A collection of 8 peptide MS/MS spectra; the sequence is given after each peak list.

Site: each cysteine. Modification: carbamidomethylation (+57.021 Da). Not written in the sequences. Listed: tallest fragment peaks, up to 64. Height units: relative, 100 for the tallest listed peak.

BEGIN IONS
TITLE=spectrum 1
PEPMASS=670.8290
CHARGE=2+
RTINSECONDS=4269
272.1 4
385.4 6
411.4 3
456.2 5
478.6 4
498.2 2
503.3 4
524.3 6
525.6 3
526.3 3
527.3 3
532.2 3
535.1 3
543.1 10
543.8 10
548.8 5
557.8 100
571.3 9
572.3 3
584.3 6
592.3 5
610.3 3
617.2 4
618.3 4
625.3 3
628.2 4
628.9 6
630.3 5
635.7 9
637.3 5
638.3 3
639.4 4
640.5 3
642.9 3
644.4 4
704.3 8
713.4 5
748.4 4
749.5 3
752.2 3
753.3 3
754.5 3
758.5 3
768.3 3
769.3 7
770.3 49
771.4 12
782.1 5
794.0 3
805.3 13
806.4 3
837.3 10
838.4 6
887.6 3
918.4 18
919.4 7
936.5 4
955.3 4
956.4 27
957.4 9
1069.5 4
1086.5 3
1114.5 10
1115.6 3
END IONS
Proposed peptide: AAELWGEQAEAR[Label:13C(6)15N(4)], 0.99
Explained peaks: 272.1: b3, 456.2: y4, 571.3: b5, 572.3: b5 isotope, 584.3: y5, 610.3: b6-H2O, 628.2: b6, 635.7: y11^2, 713.4: y6, 770.3: y7, 771.4: y7 isotope, 956.4: y8 or b9, 1069.5: y9

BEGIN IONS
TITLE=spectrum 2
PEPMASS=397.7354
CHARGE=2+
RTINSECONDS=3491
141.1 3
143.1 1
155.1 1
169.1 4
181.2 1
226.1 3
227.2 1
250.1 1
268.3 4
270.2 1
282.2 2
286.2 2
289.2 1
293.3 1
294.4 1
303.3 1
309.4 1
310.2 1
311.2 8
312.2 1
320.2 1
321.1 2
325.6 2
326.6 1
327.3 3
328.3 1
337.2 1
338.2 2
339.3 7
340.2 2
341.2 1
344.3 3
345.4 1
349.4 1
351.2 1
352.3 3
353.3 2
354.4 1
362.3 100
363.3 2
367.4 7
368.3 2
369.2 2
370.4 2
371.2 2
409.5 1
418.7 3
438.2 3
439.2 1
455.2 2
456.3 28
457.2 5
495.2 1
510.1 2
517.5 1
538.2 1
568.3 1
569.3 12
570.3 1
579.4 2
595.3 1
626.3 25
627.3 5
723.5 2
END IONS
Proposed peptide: APGLGAFR[Label:13C(6)], 0.99
Explained peaks: 141.1: a2, 169.1: b2, 226.1: b3, 311.2: a4 or y2-NH3, 321.1: b4-H2O, 339.3: b4, 362.3: y7^2, 438.2: y4-H2O, 456.3: y4, 457.2: y4 isotope, 569.3: y5, 570.3: y5 isotope, 626.3: y6, 627.3: y6 isotope

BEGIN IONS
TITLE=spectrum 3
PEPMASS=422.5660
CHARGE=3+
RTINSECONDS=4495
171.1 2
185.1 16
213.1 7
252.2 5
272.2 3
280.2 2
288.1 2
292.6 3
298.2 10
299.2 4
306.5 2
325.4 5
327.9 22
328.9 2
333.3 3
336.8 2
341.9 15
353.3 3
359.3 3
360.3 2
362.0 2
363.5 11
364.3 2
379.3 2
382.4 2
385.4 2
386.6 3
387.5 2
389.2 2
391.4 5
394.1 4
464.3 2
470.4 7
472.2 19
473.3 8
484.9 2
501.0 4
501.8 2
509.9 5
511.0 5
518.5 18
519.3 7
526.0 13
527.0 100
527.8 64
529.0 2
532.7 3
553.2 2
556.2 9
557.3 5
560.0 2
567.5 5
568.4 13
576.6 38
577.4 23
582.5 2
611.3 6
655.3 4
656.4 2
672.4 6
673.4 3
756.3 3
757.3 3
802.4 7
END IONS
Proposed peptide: LVNHFVEEFK[Label:2H(4)], 0.99
Explained peaks: 185.1: a2, 213.1: b2, 298.2: y2, 464.3: b4, 470.4: y7^2, 527.0: y8^2, 556.2: y4, 576.6: y9^2, 611.3: b5, 655.3: y5, 656.4: y5 isotope, 802.4: y6

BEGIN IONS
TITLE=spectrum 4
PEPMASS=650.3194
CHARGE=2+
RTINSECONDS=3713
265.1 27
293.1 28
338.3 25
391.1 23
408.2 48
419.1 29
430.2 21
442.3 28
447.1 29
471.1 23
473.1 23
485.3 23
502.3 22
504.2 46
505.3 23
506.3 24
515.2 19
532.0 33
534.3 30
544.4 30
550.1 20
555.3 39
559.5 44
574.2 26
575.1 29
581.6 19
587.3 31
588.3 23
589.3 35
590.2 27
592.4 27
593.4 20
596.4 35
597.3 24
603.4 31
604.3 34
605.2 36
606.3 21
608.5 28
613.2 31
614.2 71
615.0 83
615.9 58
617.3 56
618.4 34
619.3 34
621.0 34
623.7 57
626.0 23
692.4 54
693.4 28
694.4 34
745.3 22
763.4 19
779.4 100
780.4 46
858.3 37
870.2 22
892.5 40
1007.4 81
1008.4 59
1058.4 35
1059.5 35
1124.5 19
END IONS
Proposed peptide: YEDLSHLAESK[Label:13C(6)15N(2)], 0.99
Explained peaks: 265.1: a2, 293.1: b2, 408.2: b3, 442.3: y4, 504.2: y9^2, 555.3: y5, 692.4: y6, 693.4: y6 isotope, 745.3: b6, 779.4: y7, 780.4: y7 isotope, 858.3: b7, 892.5: y8, 1007.4: y9, 1008.4: y9 isotope, 1058.4: b9

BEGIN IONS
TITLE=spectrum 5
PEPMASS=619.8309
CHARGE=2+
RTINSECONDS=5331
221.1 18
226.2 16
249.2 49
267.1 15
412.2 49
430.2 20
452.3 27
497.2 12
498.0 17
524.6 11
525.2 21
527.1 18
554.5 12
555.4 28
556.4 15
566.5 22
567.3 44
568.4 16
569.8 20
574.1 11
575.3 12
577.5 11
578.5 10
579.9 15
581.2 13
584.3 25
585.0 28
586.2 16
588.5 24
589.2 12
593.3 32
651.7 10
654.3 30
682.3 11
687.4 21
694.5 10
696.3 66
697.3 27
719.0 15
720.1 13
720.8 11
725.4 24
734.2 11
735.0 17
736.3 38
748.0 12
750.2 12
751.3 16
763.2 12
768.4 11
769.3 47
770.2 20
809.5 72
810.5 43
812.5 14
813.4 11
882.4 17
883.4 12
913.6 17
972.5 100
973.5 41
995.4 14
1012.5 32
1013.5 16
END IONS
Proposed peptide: EHYLEDILAK[Label:13C(6)15N(2)], 0.99
Explained peaks: 226.2: y2, 267.1: b2, 412.2: b3-H2O, 430.2: b3, 452.3: y4, 525.2: b4-H2O, 555.4: y9^2, 567.3: y5, 568.4: y5 isotope, 654.3: b5-H2O, 696.3: y6, 697.3: y6 isotope, 769.3: b6-H2O, 770.2: b6-H2O isotope, 809.5: y7, 810.5: y7 isotope, 882.4: b7-H2O, 883.4: b7-H2O isotope, 972.5: y8, 973.5: y8 isotope, 995.4: b8-H2O

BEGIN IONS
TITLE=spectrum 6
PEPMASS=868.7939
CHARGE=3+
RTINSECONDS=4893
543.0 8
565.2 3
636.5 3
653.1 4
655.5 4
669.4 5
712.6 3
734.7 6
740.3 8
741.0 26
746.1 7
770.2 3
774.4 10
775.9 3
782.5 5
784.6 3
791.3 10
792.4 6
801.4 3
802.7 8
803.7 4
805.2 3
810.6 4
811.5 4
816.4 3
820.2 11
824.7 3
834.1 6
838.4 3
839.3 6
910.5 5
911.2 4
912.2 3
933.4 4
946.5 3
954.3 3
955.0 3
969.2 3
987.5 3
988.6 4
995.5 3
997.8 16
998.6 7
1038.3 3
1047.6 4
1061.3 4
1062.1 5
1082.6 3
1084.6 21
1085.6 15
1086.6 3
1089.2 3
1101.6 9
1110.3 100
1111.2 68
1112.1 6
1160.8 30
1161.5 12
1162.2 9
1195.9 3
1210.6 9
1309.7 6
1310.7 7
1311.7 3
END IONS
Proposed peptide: ANVTPQSSSELR[Label:13C(6)15N(4)]PTTTAALASGVEAK[Label:13C(6)15N(2)], 0.99
Explained peaks: 669.4: y7, 746.1: y15^2, 774.4: y23^3, 782.5: y8, 802.7: y16^2, 910.5: y18^2, 997.8: y20^2, 1047.6: b21^2, 1110.3: y22^2, 1160.8: y23^2, 1210.6: y24^2 or y13-NH3

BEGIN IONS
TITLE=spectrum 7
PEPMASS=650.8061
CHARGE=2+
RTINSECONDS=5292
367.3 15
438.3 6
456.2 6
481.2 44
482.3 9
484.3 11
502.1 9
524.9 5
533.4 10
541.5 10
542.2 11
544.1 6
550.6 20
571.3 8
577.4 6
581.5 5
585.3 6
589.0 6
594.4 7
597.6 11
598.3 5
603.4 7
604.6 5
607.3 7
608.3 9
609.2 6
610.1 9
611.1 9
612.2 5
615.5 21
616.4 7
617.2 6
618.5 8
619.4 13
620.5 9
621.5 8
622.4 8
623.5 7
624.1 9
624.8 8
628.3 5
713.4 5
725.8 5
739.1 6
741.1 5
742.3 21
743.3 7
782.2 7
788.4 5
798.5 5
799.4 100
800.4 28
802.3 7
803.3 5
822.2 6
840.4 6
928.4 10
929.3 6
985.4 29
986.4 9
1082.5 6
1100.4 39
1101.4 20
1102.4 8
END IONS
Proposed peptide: SLDGEGNFNWR[Label:13C(6)], 0.99
Explained peaks: 367.3: y2, 481.2: y3, 482.3: y3 isotope, 484.3: y8-H2O^2 or b5-H2O, 502.1: b5, 607.3: y10^2, 628.3: y4, 742.3: y5, 743.3: y5 isotope, 799.4: y6, 800.4: y6 isotope, 802.3: b8-H2O, 928.4: y7, 929.3: y7 isotope, 985.4: y8, 986.4: y8 isotope, 1082.5: y9-H2O, 1100.4: y9, 1101.4: y9 isotope

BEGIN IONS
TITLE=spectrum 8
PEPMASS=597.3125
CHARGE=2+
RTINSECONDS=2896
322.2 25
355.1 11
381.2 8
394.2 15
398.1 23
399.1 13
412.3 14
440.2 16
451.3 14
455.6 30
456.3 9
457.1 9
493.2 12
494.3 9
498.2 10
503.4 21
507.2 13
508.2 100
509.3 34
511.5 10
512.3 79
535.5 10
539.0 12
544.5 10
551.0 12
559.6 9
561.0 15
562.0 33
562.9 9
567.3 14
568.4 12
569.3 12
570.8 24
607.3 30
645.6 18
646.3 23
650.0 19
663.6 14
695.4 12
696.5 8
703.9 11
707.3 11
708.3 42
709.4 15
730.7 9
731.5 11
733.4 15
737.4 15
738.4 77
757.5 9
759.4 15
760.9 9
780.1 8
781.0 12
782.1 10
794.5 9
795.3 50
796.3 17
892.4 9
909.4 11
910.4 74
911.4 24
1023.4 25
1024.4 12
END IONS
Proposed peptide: GIIDSTVGEHR[Label:13C(6)15N(4)], 0.99
Explained peaks: 322.2: y2, 381.2: b4-H2O, 451.3: y3, 455.6: y8^2, 508.2: y4, 509.3: y4 isotope, 512.3: y9^2, 607.3: y5, 708.3: y6, 709.4: y6 isotope, 795.3: y7, 796.3: y7 isotope, 892.4: y8-H2O, 910.4: y8, 911.4: y8 isotope, 1023.4: y9, 1024.4: y9 isotope

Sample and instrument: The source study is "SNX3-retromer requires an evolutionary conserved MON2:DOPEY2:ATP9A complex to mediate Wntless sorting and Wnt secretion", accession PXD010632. Sample species: Homo sapiens. The study identifies interaction partners of the retromer-associated sorting nexin SNX3 in human cells to understand how SNX3-retromer sorts the Wnt chaperone Wntless. GFP, GFP-SNX3 and GFP-SNX12 expressing RPE-1 cells were SILAC-labelled, immunoisolated with GFP traps, pooled and analysed together in one multiplexed LC-MS/MS dataset. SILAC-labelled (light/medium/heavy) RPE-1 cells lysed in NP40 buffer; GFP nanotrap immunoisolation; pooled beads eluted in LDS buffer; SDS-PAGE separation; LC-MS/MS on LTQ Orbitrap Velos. Sample conditions: strain: RPE-1; material: cell lysate; extract: GFP nanotrap immunoprecipitation; silac channels: GFP (light), GFP-SNX3 (medium), GFP-SNX12 (heavy). The peptides result from digestion with trypsin. The fragmentation method was CID, and the measurements were made on LTQ Orbitrap Velos. Fragment m/z values are accurate only to about 0.5.